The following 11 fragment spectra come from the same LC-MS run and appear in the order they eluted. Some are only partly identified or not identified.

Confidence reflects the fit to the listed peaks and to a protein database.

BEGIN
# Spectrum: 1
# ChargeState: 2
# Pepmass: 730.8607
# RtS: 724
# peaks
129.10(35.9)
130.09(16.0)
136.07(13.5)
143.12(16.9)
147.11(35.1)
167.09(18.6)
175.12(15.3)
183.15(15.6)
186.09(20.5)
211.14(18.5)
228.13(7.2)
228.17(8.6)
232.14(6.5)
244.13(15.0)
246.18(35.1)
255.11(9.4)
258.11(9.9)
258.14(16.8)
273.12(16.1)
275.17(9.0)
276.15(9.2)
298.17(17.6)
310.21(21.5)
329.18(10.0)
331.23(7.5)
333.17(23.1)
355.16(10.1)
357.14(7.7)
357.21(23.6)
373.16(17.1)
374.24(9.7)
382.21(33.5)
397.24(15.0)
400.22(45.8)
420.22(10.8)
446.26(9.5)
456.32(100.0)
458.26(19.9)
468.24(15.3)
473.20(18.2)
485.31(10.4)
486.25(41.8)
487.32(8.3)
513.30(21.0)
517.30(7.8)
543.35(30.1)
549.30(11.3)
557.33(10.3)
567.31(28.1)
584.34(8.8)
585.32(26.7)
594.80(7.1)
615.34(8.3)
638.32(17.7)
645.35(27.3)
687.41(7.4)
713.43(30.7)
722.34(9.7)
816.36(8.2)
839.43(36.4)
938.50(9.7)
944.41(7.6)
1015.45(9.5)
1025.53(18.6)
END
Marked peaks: 147.11 y1 +K | 276.15 y2 +E | 333.17 y3 +G | 446.26 y4 +L | 517.30 y5 +A | 645.35 y7 +GA | 839.43 y8 +H(+57.02) | 420.22 y8++ | 938.50 y9 +V | 1025.53 y10 +S | 594.80 y11++ +Y | 638.32 y12++ +S | 186.09 b2 +AN | 273.12 b3 +S | 816.36 b7 | 944.41 b9 +GA | 1015.45 b10 +A | 129.10 y1-H2O | 130.09 y1-NH3 | 258.14 y2-H2O | 255.11 b3-H2O | 722.34 precursor-NH3++ | 136.07 imm(Y)
Best hit: ANSYSVH(+57.02)GAALGEK (0.75)
Precursor neutral mass: 1459.707 Da

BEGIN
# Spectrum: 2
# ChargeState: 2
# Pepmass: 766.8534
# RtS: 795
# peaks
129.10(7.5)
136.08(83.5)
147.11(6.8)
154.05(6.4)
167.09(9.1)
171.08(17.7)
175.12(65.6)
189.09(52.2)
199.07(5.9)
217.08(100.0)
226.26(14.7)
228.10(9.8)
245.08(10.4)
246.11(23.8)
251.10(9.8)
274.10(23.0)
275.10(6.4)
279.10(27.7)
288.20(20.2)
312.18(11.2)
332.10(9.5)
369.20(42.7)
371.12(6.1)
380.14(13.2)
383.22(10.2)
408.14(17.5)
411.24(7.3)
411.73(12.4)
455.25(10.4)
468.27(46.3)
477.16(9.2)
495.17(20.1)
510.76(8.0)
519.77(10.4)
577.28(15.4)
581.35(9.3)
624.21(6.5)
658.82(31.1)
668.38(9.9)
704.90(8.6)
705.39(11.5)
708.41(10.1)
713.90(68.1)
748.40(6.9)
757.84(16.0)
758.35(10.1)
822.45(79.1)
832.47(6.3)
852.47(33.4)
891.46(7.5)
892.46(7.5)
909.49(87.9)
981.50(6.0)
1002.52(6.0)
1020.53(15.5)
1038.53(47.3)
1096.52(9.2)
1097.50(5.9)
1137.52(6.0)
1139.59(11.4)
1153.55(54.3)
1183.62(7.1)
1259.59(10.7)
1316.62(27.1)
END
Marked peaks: 175.12 y1 +R | 369.20 y2 +H(+57.02) | 468.27 y3 +V | 581.35 y4 +I | 668.38 y5 +S | 383.22 y6++ +P | 822.45 y7 +G | 411.73 y7++ | 909.49 y8 +S | 455.25 y8++ | 1038.53 y9 +E | 519.77 y9++ | 1153.55 y10 +D | 577.28 y10++ | 1316.62 y11 +Y | 658.82 y11++ | 217.08 b2 +SE | 380.14 b3 +Y | 495.17 b4 +D | 624.21 b5 +E | 748.40 y6-NH3 | 892.46 y8-NH3 | 1020.53 y9-H2O | 510.76 y9-H2O++ | 199.07 b2-H2O | 477.16 b4-H2O | 189.09 a2 | 757.84 precursor-H2O++ | 245.08 internal DE | 251.10 internal YD-CO | 274.10 internal ESG | 279.10 internal YD | 408.14 internal EYD | 136.08 imm(Y)
Best hit: SEYDESGPSIVH(+57.02)R (0.75)
Precursor neutral mass: 1531.692 Da

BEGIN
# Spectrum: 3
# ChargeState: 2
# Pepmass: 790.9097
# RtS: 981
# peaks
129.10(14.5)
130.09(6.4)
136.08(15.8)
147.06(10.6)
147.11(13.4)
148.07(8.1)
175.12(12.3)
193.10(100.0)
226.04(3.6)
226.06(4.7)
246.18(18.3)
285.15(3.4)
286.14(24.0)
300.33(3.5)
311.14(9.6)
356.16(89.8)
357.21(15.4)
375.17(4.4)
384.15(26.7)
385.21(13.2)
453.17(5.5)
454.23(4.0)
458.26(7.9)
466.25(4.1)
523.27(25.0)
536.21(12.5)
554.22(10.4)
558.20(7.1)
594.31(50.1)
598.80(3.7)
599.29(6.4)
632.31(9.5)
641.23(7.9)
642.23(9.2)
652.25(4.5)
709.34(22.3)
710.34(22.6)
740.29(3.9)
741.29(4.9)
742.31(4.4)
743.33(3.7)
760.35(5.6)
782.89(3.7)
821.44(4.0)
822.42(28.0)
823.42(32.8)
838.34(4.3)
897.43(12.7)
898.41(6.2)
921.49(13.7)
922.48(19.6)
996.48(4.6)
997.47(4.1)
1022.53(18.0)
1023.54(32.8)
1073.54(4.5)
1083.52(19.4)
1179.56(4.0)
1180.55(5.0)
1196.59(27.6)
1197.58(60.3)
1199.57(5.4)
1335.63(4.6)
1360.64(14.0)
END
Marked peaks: 147.11 y1 +K | 246.18 y2 +V | 458.26 y4 +PD | 632.31 y5 +C(+71.04) | 760.35 y6 +Q | 897.43 y7 +H | 996.48 y8 +V | 1083.52 y9 +S | 1196.59 y10 +I | 598.80 y10++ | 286.14 b3 +LGD | 385.21 b4 +V | 821.44 b8 | 1335.63 b12 | 129.10 y1-H2O | 130.09 y1-NH3 | 743.33 y6-NH3 | 1179.56 y10-NH3 | 466.25 b9-H2O++ | 709.34 b13-NH3++ | 357.21 a4 | 1180.55 y10-NH3 M+1
Best hit: LGDVISVHQC(+71.04)PDVK (0.90)
Modifications: propionamide on C10
Precursor neutral mass: 1579.805 Da

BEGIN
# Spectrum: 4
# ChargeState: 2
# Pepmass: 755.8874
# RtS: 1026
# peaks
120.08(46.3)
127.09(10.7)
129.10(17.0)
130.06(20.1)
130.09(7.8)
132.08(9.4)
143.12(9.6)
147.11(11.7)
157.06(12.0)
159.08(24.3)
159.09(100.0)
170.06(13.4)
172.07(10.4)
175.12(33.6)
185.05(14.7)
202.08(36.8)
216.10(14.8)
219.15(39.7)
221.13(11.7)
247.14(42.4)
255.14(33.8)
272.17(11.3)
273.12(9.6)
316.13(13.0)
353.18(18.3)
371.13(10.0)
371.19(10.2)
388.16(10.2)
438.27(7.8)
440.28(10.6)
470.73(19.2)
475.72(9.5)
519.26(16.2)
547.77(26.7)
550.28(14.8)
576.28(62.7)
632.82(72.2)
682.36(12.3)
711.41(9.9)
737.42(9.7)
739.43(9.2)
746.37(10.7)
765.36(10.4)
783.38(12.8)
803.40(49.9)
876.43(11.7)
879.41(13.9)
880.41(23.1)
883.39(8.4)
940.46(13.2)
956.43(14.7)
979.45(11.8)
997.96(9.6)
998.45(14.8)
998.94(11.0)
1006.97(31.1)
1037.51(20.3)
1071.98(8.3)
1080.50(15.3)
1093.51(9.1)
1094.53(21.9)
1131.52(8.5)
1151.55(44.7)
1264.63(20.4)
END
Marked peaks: 175.12 y1 +R | 746.37 y7 | 803.40 y8 +G | 940.46 y9 +H | 470.73 y9++ | 1037.51 y10 +P | 519.26 y10++ | 1094.53 y11 +G | 547.77 y11++ | 1151.55 y12 +G | 576.28 y12++ | 1264.63 y13 +I | 632.82 y13++ | 682.36 y14++ +V | 247.14 b2 +FV | 219.15 a2 | 159.08 internal TG | 120.08 imm(F)
Best hit: FVIGGPHGD(+57.02)AGLTGR (0.65)
Precursor neutral mass: 1509.760 Da

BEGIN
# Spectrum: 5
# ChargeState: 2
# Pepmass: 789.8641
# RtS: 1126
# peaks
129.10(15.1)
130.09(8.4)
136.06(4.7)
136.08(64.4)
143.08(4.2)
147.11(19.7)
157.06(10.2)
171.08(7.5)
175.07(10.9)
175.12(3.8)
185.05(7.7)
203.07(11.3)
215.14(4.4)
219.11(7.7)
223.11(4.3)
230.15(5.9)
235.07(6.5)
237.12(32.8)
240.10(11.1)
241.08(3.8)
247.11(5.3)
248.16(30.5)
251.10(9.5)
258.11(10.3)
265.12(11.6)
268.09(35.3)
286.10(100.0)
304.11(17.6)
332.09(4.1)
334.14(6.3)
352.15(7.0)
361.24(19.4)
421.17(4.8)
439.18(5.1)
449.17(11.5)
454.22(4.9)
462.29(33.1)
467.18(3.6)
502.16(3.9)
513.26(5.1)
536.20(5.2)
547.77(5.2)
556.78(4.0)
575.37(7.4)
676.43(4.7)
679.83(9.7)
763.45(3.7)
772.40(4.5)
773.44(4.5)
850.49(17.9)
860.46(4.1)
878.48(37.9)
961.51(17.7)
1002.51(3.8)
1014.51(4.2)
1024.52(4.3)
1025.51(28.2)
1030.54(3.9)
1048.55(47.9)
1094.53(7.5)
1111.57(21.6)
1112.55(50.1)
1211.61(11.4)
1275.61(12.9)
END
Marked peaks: 147.11 y1 +K | 248.16 y2 +T | 361.24 y3 +L | 462.29 y4 +T | 575.37 y5 +L | 676.43 y6 +T | 763.45 y7 +S | 878.48 y8 +S(+27.99) | 1025.51 y9 +M(+15.99) | 513.26 y9++ | 1112.55 y10 +S | 556.78 y10++ | 1275.61 y11 +Y | 203.07 b2 +DS | 304.11 b3 +T | 467.18 b4 +Y | 129.10 y1-H2O | 130.09 y1-NH3 | 230.15 y2-H2O | 1048.55 y10-CH4SO | 1094.53 y10-H2O | 547.77 y10-H2O++ | 1211.61 y11-CH4SO | 679.83 y12-H2O++ | 185.05 b2-H2O | 286.10 b3-H2O | 449.17 b4-H2O | 536.20 b5-H2O | 175.07 a2 | 439.18 a4 | 215.14 internal TL | 223.11 internal YS-CO | 235.07 internal SM(+15.99) | 237.12 internal TY-CO | 247.11 internal TY-H2O | 251.10 internal YS | 265.12 internal TY | 334.14 internal STY-H2O | 352.15 internal STY | 136.08 imm(Y)
Best hit: DSTYSM(+15.99)S(+27.99)STLTLTK (0.65) / DSTYSM(+15.99)SS(+27.99)TLTLTK (0.25)
Too few site-determining ions to place the modification firmly.
Precursor neutral mass: 1577.714 Da

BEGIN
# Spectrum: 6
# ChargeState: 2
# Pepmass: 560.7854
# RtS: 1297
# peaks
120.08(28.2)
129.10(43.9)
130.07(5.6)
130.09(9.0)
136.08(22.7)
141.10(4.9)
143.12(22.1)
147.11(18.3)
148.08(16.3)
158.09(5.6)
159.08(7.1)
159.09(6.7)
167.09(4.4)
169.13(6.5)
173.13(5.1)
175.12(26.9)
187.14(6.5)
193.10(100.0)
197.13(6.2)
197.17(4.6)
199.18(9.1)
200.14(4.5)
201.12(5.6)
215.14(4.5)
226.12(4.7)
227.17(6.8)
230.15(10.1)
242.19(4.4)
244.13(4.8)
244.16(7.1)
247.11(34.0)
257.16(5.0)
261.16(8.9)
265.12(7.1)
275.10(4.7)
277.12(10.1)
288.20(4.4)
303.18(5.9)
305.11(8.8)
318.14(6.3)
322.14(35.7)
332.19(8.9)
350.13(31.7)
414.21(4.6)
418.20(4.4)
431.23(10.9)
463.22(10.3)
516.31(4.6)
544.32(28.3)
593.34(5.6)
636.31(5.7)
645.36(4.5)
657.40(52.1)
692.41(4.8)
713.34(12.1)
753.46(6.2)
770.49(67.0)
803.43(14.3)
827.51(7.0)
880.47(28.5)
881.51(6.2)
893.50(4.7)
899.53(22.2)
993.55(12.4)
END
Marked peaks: 147.11 y1 +K | 261.16 y2 +N | 332.19 y3 +A | 516.31 y5 +AI | 645.36 y6 +E | 803.43 y8 +GT | 247.11 b2 +(+27.99)-FA | 318.14 b3 +A | 129.10 y1-H2O | 130.09 y1-NH3 | 244.13 y2-NH3 | 148.08 a1 | 120.08 imm(F)
Best hit: (+27.99)-FAAGTEAIANK (0.85)
Modifications: formylation on the N-terminus
Precursor neutral mass: 1119.556 Da

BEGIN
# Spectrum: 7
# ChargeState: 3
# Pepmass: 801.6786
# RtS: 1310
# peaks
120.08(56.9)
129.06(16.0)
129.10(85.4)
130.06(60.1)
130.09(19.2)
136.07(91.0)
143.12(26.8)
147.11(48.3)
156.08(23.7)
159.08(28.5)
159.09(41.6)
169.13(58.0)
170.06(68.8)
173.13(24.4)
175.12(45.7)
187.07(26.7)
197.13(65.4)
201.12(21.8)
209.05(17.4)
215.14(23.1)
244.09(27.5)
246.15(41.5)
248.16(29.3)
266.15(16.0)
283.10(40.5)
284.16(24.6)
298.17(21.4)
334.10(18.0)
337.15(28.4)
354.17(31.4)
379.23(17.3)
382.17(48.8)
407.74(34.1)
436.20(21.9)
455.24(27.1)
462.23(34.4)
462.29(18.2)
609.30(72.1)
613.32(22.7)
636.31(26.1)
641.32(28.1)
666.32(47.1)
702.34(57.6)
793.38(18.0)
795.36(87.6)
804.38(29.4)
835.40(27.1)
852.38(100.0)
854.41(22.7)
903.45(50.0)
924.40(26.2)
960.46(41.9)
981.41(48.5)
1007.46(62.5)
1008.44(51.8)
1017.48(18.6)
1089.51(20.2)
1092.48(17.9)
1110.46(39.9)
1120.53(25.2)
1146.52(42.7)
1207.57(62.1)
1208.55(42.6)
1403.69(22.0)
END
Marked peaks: 175.12 y1 +R | 246.15 y2 +A | 462.23 y4 +SE | 609.30 y5 +F | 795.36 y6 +E(+57.02) | 852.38 y7 +G | 981.41 y8 +E | 1110.46 y9 +E | 455.24 b4 | 641.32 b5 +W | 804.38 b6 +Y | 903.45 b7 +V | 960.46 b8 +G | 1089.51 b9 +E | 1146.52 b10 +G | 613.32 a5 | 244.09 internal GEG | 120.08 imm(F) | 136.07 imm(Y) | 159.09 imm(W)
Best hit: AFVHWYVGEGM(+15.99)EEGE(+57.02)FSEAR (0.45) / AFVHWYVGEGM(+15.99)E(+57.02)EGEFSEAR (0.15) / AFVHWYVGEGM(+15.99)EE(+57.02)GEFSEAR (0.10)
Too few site-determining ions to place the modification firmly.
Precursor neutral mass: 2402.014 Da

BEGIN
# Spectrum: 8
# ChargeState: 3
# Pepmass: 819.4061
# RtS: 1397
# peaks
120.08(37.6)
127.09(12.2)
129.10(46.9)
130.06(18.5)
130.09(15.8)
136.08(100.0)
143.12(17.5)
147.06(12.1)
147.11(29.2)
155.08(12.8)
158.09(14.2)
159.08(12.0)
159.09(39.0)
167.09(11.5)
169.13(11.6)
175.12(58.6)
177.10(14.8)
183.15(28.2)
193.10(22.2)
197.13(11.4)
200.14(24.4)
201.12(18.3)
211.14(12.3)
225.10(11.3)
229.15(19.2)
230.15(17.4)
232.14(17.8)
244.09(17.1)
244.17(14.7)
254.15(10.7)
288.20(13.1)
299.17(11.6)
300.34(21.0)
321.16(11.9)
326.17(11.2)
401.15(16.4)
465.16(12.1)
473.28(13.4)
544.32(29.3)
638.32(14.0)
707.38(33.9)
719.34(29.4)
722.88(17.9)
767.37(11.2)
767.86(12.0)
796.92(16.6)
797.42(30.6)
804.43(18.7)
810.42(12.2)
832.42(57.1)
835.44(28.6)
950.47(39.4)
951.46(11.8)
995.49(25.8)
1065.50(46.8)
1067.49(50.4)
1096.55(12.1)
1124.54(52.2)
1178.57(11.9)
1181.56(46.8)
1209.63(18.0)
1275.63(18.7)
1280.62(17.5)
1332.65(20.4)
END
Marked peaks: 175.12 y1 +R | 288.20 y2 +I | 473.28 y4 +NA | 544.32 y5 +A | 707.38 y6 +Y | 835.44 y7 +Q | 950.47 y8 +D | 1065.50 y9 +D | 1178.57 y10 +L | 1275.63 y11 +P | 638.32 y11++ | 1332.65 y12 +G | 719.34 b5 | 832.42 b6 +L | 995.49 b7 +Y | 1124.54 b8 +E | 1181.56 b9 +G | 158.09 y1-NH3 | 193.10 a1 | 804.43 a6 | 127.09 internal GP-CO | 155.08 internal GP | 183.15 internal PL-CO | 211.14 internal PL | 244.09 internal EN | 299.17 internal NAI | 326.17 internal PLD | 136.08 imm(Y)
Best hit: (+57.02)-YRVENLYEGPLDDQYANAIR (0.20) / YRVE(+57.02)NLYEGPLDDQYANAIR (0.15)
Too few site-determining ions to place the modification firmly.
Precursor neutral mass: 2455.196 Da

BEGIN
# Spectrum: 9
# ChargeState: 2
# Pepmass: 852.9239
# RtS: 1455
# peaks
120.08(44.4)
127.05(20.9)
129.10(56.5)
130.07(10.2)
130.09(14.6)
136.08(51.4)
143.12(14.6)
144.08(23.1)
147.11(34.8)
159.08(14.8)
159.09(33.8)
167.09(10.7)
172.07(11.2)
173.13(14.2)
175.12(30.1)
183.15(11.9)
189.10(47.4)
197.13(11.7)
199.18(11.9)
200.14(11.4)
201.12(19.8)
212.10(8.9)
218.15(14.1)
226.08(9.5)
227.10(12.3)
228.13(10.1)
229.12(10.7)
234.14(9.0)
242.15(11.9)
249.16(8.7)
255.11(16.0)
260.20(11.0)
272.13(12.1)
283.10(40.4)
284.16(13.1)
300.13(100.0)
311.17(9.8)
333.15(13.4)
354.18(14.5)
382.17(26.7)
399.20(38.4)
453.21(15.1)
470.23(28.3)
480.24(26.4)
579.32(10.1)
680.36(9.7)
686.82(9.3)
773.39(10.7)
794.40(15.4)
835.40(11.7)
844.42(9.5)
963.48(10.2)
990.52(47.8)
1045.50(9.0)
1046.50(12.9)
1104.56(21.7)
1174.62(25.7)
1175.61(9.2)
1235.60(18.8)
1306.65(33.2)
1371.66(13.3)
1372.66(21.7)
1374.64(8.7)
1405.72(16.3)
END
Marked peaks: 147.11 y1 +K | 218.15 y2 +A | 480.24 y4 +FD | 579.32 y5 +V | 680.36 y6 +T | 794.40 y7 +N | 990.52 y9 +PV | 1104.56 y10 +N | 1235.60 y11 +M | 1306.65 y12 +A | 1405.72 y13 +V | 172.07 b1 +(+57.02)-N | 300.13 b2 +Q | 399.20 b3 +V | 470.23 b4 +A | 1372.66 b12 | 129.10 y1-H2O | 130.09 y1-NH3 | 200.14 y2-H2O | 201.12 y2-NH3 | 283.10 b2-NH3 | 382.17 b3-NH3 | 453.21 b4-NH3 | 144.08 a1 | 272.13 a2 | 197.13 internal PV | 212.10 internal NP | 228.13 internal QV | 311.17 internal NPV | 120.08 imm(F)
Best hit: (+57.02)-NQVAMNPVNTVFDAK (0.85)
Modifications: carbamidomethylation on the N-terminus
Precursor neutral mass: 1703.833 Da

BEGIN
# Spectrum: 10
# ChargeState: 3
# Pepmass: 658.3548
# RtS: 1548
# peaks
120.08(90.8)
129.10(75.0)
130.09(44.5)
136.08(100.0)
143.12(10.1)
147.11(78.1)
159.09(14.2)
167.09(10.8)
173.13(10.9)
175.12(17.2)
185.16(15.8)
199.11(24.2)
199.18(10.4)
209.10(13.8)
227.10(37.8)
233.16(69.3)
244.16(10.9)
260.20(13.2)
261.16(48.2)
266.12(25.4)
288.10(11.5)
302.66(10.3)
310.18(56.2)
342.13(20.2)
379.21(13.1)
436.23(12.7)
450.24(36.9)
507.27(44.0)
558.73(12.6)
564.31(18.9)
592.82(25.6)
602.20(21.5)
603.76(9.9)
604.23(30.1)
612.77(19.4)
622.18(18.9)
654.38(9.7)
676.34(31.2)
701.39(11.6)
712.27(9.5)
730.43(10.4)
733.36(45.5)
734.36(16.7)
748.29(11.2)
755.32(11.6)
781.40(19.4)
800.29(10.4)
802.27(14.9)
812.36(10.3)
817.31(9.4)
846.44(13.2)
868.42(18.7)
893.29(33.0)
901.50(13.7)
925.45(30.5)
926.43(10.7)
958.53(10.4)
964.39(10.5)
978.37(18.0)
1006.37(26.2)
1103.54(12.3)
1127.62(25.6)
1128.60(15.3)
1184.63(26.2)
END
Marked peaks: -
Best hit: no reliable match
Precursor neutral mass: 1972.043 Da

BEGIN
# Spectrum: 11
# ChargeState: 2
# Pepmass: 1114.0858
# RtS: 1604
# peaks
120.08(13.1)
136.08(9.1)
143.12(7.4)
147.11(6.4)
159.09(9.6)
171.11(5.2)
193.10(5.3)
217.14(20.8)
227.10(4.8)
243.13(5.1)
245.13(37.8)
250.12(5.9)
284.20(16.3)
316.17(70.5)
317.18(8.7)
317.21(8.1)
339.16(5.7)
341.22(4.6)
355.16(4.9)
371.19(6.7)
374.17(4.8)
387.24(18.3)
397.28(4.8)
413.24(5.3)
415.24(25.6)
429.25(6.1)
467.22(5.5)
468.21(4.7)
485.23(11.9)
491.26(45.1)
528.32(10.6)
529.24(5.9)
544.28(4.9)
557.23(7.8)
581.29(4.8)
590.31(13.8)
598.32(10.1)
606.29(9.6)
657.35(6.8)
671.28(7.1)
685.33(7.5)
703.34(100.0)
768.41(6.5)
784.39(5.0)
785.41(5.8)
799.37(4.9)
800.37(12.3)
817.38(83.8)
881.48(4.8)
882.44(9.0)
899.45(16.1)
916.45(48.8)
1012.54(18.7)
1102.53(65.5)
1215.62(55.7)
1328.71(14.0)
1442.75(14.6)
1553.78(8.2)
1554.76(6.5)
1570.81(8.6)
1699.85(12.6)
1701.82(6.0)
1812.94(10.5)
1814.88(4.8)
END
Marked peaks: 147.11 y1 +K | 491.26 y4 +C(+71.04)GL | 606.29 y5 +D | 703.34 y6 +P | 817.38 y7 +N | 916.45 y8 +V | 1102.53 y9 +W | 1215.62 y10 +L | 1328.71 y11 +I | 1442.75 y12 +N | 1570.81 y13 +Q | 1699.85 y14 +E | 1812.94 y15 +L | 245.13 b2 +ML | 316.17 b3 +A | 415.24 b4 +V | 528.32 b5 +L | 657.35 b6 +E | 899.45 b8 +QN | 1012.54 b9 +I | 685.33 y6-H2O | 799.37 y7-H2O | 800.37 y7-NH3 | 1553.78 y13-NH3 | 882.44 b8-NH3 | 217.14 a2 | 387.24 a4 | 143.12 internal AV-CO | 171.11 internal AV | 243.13 internal LE | 284.20 internal LAV | 341.22 internal NIL | 371.19 internal LEQ | 397.28 internal LAVL | 413.24 internal AVLE | 485.23 internal LEQN | 159.09 imm(W)
Best hit: MLAVLEQNILWVNPDC(+71.04)GLK (0.75)
Precursor neutral mass: 2226.157 Da

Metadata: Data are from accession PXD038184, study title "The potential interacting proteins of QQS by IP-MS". The sample under study is from Arabidopsis thaliana. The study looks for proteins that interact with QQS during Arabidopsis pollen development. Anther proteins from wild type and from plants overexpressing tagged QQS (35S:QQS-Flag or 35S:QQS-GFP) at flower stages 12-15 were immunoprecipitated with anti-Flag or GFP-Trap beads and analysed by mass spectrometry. The sample: material: anthers; time: flower stage 12-15; extract: immunoprecipitate. Protein digestion was performed with trypsin. Fragmentation was carried out by HCD, with LTQ as the instrument.